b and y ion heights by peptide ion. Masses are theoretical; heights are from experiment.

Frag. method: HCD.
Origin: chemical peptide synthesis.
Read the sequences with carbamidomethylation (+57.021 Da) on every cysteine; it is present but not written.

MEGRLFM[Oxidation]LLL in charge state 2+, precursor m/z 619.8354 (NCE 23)
132.10 (3) y1
245.19 (13) y2
261.09 (4) b2
358.27 (2) y3
441.20 (25) b7^2
461.28 (4) y7^2
474.21 (2) b4
497.75 (100) b8^2
505.31 (2) y4
554.29 (49) b9^2
587.30 (3) b5
734.37 (6) b6
881.40 (13) b7
978.58 (6) y8
994.48 (50) b8
1107.57 (10) b9

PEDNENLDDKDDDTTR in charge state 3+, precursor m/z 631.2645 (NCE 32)
175.12 (28) y1
227.10 (54) b2
342.13 (18) b3
377.21 (49) y3
425.70 (25) y7^2
456.17 (16) b4
483.21 (46) y8^2
492.24 (33) y4
540.73 (16) y9^2
585.22 (14) b5
597.27 (16) y10^2
607.27 (44) y5
654.29 (20) y11^2
699.26 (22) b6
718.81 (12) y12^2
722.30 (100) y6
775.83 (31) y13^2
833.35 (67) y14^2
850.39 (21) y7
897.87 (62) y15^2
927.37 (19) b8
965.42 (30) y8
1080.44 (41) y9
1193.53 (16) y10

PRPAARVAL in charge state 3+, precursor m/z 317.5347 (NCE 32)
127.58 (3) b2^2
132.10 (19) y1
203.14 (5) y2
254.16 (41) b2
325.20 (100) b6^2
374.73 (18) b7^2
410.25 (6) b8^2
422.25 (5) b4
427.27 (11) y8^2
458.31 (5) y4
493.29 (9) b5
529.35 (16) y5
600.38 (19) y6
697.44 (7) y7